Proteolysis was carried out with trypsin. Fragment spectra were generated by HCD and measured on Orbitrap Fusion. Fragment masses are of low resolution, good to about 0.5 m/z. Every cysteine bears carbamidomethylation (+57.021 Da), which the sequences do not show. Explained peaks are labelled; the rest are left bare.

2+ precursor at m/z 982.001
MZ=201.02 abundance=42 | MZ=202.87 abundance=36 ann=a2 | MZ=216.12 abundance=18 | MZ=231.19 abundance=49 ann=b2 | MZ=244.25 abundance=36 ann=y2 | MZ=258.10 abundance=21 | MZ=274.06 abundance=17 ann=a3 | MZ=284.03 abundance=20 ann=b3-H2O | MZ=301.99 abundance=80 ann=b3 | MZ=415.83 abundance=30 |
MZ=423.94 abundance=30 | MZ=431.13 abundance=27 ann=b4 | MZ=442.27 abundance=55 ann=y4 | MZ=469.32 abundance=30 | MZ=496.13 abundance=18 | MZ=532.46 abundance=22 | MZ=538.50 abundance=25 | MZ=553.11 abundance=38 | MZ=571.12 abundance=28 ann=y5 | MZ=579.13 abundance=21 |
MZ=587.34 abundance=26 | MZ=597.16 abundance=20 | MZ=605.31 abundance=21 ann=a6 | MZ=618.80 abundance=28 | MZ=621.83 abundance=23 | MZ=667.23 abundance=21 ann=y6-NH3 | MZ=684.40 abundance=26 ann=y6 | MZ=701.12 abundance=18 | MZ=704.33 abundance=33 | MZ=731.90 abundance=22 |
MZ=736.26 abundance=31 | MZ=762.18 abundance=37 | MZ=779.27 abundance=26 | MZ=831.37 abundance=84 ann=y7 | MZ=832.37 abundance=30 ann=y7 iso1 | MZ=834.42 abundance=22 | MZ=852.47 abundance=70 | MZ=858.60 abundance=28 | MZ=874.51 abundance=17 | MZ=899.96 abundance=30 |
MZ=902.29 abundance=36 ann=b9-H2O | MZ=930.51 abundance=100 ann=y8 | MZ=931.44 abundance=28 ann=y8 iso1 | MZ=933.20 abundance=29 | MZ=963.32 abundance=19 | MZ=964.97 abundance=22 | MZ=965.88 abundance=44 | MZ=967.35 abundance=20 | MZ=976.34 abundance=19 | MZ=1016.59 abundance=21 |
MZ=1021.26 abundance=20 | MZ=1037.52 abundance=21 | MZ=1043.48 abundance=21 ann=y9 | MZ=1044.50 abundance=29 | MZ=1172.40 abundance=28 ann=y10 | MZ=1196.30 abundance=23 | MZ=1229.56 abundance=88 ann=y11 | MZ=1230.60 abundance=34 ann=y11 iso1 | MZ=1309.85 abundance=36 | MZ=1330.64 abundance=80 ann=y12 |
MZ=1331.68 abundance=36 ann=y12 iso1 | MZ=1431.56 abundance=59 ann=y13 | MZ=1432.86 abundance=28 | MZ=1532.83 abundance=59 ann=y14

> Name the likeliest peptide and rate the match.
TEAETTTGEIVFIEPTPK, very strong

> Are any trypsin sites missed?
The peptide contains none.

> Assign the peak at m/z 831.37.
Ion y7 is the peak at m/z 831.37: the last 7 residues (FIEPTPK), charge 1+.